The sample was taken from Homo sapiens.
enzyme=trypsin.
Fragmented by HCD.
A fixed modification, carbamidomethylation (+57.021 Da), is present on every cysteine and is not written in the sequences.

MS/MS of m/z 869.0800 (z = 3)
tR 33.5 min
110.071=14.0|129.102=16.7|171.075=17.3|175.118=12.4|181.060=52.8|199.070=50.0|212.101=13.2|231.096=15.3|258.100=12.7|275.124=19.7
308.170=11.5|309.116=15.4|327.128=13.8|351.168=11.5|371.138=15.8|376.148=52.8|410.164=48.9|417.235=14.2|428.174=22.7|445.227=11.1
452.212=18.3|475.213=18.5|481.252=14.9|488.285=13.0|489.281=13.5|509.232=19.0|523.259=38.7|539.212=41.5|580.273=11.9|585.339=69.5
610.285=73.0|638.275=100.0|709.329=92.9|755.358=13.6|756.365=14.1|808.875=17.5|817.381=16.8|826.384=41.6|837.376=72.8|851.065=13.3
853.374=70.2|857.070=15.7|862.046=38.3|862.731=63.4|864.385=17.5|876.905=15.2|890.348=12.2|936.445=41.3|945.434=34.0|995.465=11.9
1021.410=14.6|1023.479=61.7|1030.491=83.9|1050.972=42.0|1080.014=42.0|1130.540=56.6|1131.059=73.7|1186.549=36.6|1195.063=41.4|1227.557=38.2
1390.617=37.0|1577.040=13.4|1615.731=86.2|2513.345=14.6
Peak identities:
- 175.118: y1 +R
- 523.259: y4 +YQG
- 709.329: y6 +GE
- 837.376: y7 +Q
- 936.445: y8 +V
- 1023.479: y9 +S
- 1227.557: y11 +GF
- 1390.617: y12 +Y
- 1615.731: y14 +PQ
- 876.905: y15 2+ +H
- 945.434: y16 2+ +H
- 1030.491: y18 2+ +AV
- 1080.014: y19 2+ +V
- 1130.540: y20 2+ +T
- 826.384: b15-H2O 2+
- 308.170: internal AVH
- 445.227: internal AVHH
- 110.071: imm(H)
Top hit: [Carbamyl]-SSQTVAVHHPQYGFSVQGEYQGR
Assignment confidence: 99%
Modified residues: carbamylation on the N-terminus | Chemical formula: C113H165N35O37 | Calculated monoisotopic mass: 2604.2106 Da | Precursor error: +2.9 ppm | Matched intensity: 37% | Bonds covered: 14 of 22 | Source protein: Nectin-3 (NECTIN3, Q9NQS3) | Residues: 98-120 | Taxon: Homo sapiens